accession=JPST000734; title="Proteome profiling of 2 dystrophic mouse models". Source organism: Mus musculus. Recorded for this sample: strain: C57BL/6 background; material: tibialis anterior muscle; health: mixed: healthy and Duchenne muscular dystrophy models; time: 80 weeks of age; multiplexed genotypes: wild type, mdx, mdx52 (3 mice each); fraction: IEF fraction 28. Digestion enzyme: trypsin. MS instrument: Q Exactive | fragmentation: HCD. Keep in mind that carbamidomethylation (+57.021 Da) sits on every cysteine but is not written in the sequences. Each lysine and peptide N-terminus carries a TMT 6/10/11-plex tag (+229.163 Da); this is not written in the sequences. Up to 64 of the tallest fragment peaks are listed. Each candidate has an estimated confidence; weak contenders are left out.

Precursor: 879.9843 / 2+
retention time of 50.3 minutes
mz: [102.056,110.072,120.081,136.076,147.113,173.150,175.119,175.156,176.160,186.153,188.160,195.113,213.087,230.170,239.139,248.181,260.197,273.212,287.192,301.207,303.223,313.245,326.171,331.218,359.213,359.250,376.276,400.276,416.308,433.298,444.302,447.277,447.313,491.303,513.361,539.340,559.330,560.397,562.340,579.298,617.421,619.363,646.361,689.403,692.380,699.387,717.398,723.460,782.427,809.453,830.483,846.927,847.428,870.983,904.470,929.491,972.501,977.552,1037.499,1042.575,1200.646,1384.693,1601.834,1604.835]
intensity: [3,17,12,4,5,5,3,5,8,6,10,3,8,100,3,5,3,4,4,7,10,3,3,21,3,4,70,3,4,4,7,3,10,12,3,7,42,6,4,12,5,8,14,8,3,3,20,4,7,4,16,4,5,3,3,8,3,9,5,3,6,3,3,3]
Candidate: TLDSALFYQDK (0.90)
Calculated mass: 1757.9605 Da | Error: -3.7 ppm | Matched intensity: 65% | Bond coverage: 10 of 10
Marked peaks:
230.170 tag ion
376.276 y1+
559.330 b3+
331.218 b1+
717.398 b5+
830.483 b6+
646.361 b4+
120.081 imm(F)
491.303 y2+
303.223 a1+
977.552 b7+
929.491 y5+
619.363 y3+
689.403 a5+
782.427 y4+
444.302 b2+
1200.646 y8+
136.076 imm(Y)
359.250 y1-NH3+
416.308 a2+
1042.575 y6+
699.387 b5-H2O+
870.983 p-H2O++